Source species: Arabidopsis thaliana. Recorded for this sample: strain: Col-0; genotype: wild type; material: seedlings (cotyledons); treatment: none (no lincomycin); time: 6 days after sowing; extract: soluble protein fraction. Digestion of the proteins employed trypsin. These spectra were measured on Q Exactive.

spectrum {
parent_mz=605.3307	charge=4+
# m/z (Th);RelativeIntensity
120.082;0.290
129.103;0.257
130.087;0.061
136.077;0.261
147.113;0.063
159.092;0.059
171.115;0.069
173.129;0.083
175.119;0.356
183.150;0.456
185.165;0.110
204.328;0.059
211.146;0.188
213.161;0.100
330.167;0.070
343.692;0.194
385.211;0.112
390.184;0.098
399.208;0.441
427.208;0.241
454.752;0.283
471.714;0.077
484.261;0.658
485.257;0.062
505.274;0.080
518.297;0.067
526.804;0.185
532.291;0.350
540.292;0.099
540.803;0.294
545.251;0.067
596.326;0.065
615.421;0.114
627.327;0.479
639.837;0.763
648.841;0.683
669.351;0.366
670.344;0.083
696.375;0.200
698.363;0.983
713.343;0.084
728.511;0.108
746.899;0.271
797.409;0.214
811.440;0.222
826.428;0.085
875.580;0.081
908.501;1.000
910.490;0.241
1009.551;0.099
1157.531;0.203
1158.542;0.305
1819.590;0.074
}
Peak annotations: immonium F (120.082); internal-LG (171.115); y1 (175.119); internal-PI-CO (183.150); internal-PI (211.146); internal-LES (330.167); b6^2 (399.208); y3 (427.208); y8^2 (454.752); b8^2 (484.261); y9^2 (505.274); b4 (532.291); y4 (540.292); b9^2 (540.803); b10-H2O^2 (596.326); y5 (627.327); b11-H2O^2 (639.837); b11^2 (648.841); b5 (669.351); b12-H2O^2 (696.375); y6 (698.363); b13-H2O^2 (746.899); b6 (797.409); y7 (811.440); y8 (908.501); b7 (910.490); y9 (1009.551)
Top hit: RLFDHQLGLESLTPIASIHDR
Conf.: 0.99
Mods: none
Chemical formula: C107H172N32O32
Theoretical neutral mass: 2417.2815 Da
Precursor mass error: +5.0 ppm
Bond coverage: 15 of 20
Measured neutral mass: 2417.294 Da
Order not shown by the fragments: R1-D4, E10-S11, H19-D20